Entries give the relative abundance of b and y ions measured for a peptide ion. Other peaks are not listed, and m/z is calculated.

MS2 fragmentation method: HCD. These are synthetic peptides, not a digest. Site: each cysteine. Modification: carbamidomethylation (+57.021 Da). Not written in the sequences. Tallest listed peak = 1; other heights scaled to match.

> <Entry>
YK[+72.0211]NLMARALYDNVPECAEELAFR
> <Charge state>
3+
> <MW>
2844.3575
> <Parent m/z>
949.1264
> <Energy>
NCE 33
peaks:
- (175.119 0.202) "y1"
- (322.187 0.056) "y2"
- (393.224 0.112) "y3"
- (506.309 0.101) "y4"
- (635.351 0.114) "y5"
- (660.816 0.053) "y11++"
- (764.394 0.044) "y6"
- (835.431 0.071) "y7"
- (856.883 0.026) "y14++"
- (949.492 1.000) "b7"

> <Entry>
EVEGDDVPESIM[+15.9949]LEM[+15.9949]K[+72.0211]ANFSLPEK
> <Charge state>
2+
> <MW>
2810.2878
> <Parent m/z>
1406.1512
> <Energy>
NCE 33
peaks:
- (147.113 0.128) "y1"
- (229.118 0.210) "b2"
- (373.208 1.000) "y3"
- (486.292 0.139) "y4"
- (720.393 0.141) "y6"
- (905.473 0.155) "y8"
- (1252.624 0.117) "y10"

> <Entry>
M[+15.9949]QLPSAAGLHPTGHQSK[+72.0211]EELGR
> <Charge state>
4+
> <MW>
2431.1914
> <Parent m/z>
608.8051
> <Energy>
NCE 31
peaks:
- (175.119 1.000) "y1"
- (232.140 0.025) "y2"
- (276.101 0.123) "b2"
- (345.224 0.031) "y3"
- (389.185 0.184) "b3"
- (470.904 0.029) "y12+++"
- (474.267 0.026) "y4"
- (509.762 0.028) "y8++"
- (578.291 0.038) "y9++"
- (603.310 0.037) "y5"
- (620.650 0.021) "y17+++"
- (649.661 0.012) "y18+++"
- (682.012 0.477) "y19+++"
- (705.852 0.095) "y12++"
- (719.706 0.024) "y20+++"
- (734.360 0.050) "b20+++"
- (772.366 0.004) "b8"
- (774.382 0.014) "y13++"
- (803.426 0.031) "y6"
- (859.434 0.042) "y15++"
- (890.458 0.060) "y7"
- (894.953 0.041) "y16++"
- (930.472 0.141) "y17++"
- (973.988 0.044) "y18++"
- (1022.509 0.016) "b10"
- (1022.514 0.016) "y19++"
- (1155.575 0.009) "y9"
- (1212.597 0.008) "y10"
- (1410.697 0.006) "y12"
- (1547.756 0.003) "y13"

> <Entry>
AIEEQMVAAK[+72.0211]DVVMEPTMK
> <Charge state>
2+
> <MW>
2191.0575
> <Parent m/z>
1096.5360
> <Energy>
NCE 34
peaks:
- (147.113 0.129) "y1"
- (185.128 0.361) "b2"
- (278.153 0.139) "y2"
- (314.171 0.185) "b3"
- (379.201 0.055) "y3"
- (443.214 0.118) "b4"
- (476.254 1.000) "y4"
- (571.272 0.120) "b5"
- (605.296 0.171) "y5"
- (625.312 0.033) "y10++"
- (702.313 0.129) "b6"
- (736.337 0.269) "y6"
- (801.381 0.078) "b7"
- (835.405 0.165) "y7"
- (934.474 0.097) "y8"
- (943.455 0.044) "b9"
- (1004.475 0.098) "y17++"
- (1049.501 0.198) "y9"
- (1249.617 0.167) "y10"
- (1320.654 0.204) "y11"
- (1391.691 0.440) "y12"
- (1490.759 0.117) "y13"
- (1621.800 0.084) "y14"

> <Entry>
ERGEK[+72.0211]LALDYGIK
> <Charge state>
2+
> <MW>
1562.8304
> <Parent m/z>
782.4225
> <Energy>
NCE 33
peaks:
- (147.113 0.467) "y1"
- (260.197 0.161) "y2"
- (286.151 0.028) "b2"
- (317.218 0.383) "y3"
- (393.211 0.013) "b6++"
- (428.730 0.093) "b7++"
- (472.215 0.042) "b4"
- (480.282 0.594) "y4"
- (485.272 0.028) "b8++"
- (542.785 0.069) "b9++"
- (595.309 0.130) "y5"
- (652.828 0.017) "b11++"
- (672.331 0.079) "b5"
- (708.393 0.030) "y6"
- (717.901 0.059) "y12++"
- (779.430 0.108) "y7"
- (785.415 0.087) "b6"
- (856.452 0.218) "b7"
- (892.514 0.031) "y8"
- (969.536 0.164) "b8"
- (1084.563 1.000) "b9"
- (1092.630 0.023) "y9"
- (1247.627 0.079) "b10"
- (1278.694 0.056) "y11"
- (1304.648 0.554) "b11"
- (1417.732 0.168) "b12"

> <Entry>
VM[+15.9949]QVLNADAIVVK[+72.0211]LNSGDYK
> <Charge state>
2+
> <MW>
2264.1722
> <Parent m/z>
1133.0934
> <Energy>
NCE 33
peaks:
- (147.113 0.068) "y1"
- (247.111 0.508) "b2"
- (310.176 0.246) "y2"
- (375.170 1.000) "b3"
- (425.203 0.039) "y3"
- (474.238 0.394) "b4"
- (482.225 0.104) "y4"
- (569.257 0.207) "y5"
- (587.322 0.081) "b5"
- (683.299 0.439) "y6"
- (701.365 0.035) "b6"
- (772.402 0.104) "b7"
- (796.384 0.481) "y7"
- (887.429 0.027) "b8"
- (958.466 0.058) "b9"
- (996.500 0.561) "y8"
- (1071.550 0.044) "b10"
- (1095.568 0.425) "y9"
- (1194.636 0.496) "y10"
- (1307.721 0.174) "y11"
- (1378.758 0.191) "y12"
- (1493.785 0.243) "y13"
- (1564.822 0.203) "y14"
- (1678.865 0.227) "y15"
- (1791.949 0.218) "y16"
- (1891.017 0.028) "y17"